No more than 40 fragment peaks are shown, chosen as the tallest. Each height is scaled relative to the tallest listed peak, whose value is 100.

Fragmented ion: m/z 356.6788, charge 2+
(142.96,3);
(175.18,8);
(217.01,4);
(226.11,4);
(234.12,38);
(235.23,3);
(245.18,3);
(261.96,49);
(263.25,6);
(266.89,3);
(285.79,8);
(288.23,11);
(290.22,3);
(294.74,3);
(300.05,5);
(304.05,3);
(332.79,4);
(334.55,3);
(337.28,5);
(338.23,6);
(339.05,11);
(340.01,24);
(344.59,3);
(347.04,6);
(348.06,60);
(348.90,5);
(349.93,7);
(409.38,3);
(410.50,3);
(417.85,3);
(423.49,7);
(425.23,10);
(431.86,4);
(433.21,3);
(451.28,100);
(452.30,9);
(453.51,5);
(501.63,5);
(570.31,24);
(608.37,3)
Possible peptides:
  AANGHSR	60%
Peak annotations: 175.18 [y1], 261.96 [y2], 570.31 [y5], 285.79 [y5++], 451.28 [b5], 245.18 [y2-NH3], 433.21 [b5-H2O], 348.06 [precursor-H2O++], 452.30 [b5 iso1]

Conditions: This one is from Homo sapiens. Sample conditions: strain: ABC-1; material: cells; health: lung adenocarcinoma. The peptides result from digestion with trypsin. Measured on LTQ Orbitrap (CID). Fragment masses are of low resolution, good to about 0.5 m/z.